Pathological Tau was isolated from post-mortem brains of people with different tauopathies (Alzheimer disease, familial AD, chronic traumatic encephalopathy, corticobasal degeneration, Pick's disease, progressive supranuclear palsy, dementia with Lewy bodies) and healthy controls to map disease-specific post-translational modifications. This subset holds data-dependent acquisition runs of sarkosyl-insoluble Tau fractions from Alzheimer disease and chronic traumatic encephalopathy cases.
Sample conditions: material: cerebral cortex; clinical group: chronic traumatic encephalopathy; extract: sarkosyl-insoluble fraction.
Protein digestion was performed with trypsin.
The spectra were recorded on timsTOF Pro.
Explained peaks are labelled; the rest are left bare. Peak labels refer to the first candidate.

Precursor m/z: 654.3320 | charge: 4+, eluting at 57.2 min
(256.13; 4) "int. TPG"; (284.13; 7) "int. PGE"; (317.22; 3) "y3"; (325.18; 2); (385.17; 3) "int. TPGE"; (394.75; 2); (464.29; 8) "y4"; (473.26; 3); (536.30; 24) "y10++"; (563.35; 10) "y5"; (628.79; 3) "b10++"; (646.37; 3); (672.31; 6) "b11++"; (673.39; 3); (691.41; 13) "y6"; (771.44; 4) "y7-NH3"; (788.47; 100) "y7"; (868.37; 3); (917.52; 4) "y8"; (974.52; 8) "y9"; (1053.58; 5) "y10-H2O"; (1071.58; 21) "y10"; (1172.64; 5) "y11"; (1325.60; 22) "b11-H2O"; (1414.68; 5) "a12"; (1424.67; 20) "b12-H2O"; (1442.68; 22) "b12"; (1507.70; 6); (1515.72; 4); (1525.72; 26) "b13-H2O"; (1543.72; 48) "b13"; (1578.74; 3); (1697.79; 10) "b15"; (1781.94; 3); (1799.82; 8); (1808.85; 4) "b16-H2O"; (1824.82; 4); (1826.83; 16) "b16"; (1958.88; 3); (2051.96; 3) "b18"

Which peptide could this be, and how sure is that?
EKIEGC[Propionamide]HIC[Propionamide]TSVTPGEPQVFLGK
Confidence in the match: 0.99
Also possible: none found

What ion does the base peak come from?
m/z 788.47, ion y7, the last 7 residues (PQVFLGK), charge 1+.

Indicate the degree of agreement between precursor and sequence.
Calculation gives m/z 654.3306, hence an error of +2.2 ppm.